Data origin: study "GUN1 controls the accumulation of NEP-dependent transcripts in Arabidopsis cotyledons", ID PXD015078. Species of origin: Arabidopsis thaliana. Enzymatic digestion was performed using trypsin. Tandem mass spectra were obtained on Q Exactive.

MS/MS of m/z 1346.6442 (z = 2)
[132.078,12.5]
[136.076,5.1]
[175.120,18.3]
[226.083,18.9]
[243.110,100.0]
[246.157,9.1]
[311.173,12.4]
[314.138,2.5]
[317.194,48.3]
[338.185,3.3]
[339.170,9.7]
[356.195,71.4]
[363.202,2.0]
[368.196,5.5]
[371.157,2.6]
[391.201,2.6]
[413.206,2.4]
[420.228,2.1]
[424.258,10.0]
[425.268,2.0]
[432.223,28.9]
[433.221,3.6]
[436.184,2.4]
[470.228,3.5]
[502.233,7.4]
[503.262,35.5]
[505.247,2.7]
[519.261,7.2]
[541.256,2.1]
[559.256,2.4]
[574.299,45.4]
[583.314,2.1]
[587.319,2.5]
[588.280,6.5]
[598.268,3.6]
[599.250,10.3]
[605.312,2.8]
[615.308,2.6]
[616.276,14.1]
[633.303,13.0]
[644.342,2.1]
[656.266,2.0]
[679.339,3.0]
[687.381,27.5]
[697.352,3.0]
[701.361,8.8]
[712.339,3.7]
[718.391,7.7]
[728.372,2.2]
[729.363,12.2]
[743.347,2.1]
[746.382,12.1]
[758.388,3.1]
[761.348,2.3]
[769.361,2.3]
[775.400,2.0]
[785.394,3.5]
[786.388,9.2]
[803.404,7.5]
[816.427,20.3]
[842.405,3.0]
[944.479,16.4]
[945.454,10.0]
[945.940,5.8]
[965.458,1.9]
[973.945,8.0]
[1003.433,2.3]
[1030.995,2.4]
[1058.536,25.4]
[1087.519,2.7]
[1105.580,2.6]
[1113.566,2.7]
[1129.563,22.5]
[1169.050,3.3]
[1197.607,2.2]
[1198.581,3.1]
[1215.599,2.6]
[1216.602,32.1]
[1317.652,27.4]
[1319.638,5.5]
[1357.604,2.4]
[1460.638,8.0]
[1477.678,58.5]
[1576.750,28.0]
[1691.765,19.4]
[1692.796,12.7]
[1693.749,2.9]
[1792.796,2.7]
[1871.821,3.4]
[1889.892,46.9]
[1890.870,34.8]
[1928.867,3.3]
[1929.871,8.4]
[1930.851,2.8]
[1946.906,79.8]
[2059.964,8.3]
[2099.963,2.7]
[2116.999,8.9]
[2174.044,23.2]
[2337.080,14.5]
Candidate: NQIYGGLGPTDVC[Carbamidomethyl]TSANQELAADAAR (high, 99%)
PTMs: carbamidomethylation on C13; Chemical formula: C111H178N34O42S; Calculated monoisotopic mass: 2691.2559 Da; Error: +6.7 ppm; Bond coverage: 24 of 25; Residues whose order the peaks leave open: N1-Q2
Fragment ions: 243.110 b2 | 1946.906 y19 | 356.195 b3 | 1477.678 y14 | 317.194 y3 | 1889.892 y18 | 574.299 y6 | 503.262 y5 | 1216.602 y12 | 432.223 y4 | 1576.750 y15 | 687.381 y7 | 1317.652 y13 | 1058.536 y10 | 2174.044 y22 | 1129.563 y11 | 816.427 y8 | 1691.765 y16 | 226.083 b2-NH3 | 175.120 y1 | 944.479 y9 | 2337.080 y23 | 616.276 b6-NH3 | 633.303 b6 | 729.363 b7-NH3 | 746.382 b7 | 945.454 y18++ | 339.170 b3-NH3 | 786.388 b8-NH3 | 246.157 y2 | 2116.999 y21 | 1929.871 y19-NH3 | 2059.964 y20 | 973.945 y19++ | 1460.638 y14-NH3 | 718.391 a7 | 803.404 b8 | 502.233 b4-NH3 | 519.261 b4 | 136.076 immonium Y | 785.394 b8-H2O | 1169.050 y23++ | 1928.867 y19-H2O | 338.185 b3-H2O | 1198.581 b12-NH3 | 605.312 a6 | 2099.963 y21-NH3 | 1792.796 y17 | 1087.519 y22++ | 1215.599 b12 | 391.201 int IYGG | 371.157 int GPTD | 314.138 int PTD | 413.206 int PTDV | 559.256 b5-NH3 | 1357.604 b13-H2O | 728.372 b7-H2O | 1197.607 b12-H2O | 965.458 y19-NH3++